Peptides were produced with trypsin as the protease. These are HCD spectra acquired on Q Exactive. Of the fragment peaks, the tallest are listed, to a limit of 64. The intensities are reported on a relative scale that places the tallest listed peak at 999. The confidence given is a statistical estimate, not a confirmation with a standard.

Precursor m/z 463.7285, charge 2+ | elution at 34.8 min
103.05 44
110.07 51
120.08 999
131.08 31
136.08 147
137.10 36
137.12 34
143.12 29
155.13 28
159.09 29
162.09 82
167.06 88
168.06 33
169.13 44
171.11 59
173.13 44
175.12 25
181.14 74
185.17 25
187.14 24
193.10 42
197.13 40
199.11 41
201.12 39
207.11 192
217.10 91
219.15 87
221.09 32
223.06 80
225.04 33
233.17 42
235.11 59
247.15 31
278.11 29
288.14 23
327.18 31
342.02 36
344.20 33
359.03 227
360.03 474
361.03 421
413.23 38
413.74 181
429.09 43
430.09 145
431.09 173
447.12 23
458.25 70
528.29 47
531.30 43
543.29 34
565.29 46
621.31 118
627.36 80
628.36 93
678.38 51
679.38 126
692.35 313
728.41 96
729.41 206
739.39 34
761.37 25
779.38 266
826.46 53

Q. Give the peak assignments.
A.
imm. F: 120.08
imm. Y: 136.08
y1: 181.14
a2: 207.11
b2-H2O: 217.10
b2: 235.11
b3-H2O: 288.14
y2-NH3: 327.18
y2: 344.20
y3: 458.25
y4: 621.31
y5: 692.35
y6-H2O: 761.37
y6: 779.38

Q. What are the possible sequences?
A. FSAYNYR[Label:13C(6)], 99%

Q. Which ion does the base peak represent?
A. m/z 120.08 corresponds to imm. F, i.e. the immonium ion of phenylalanine.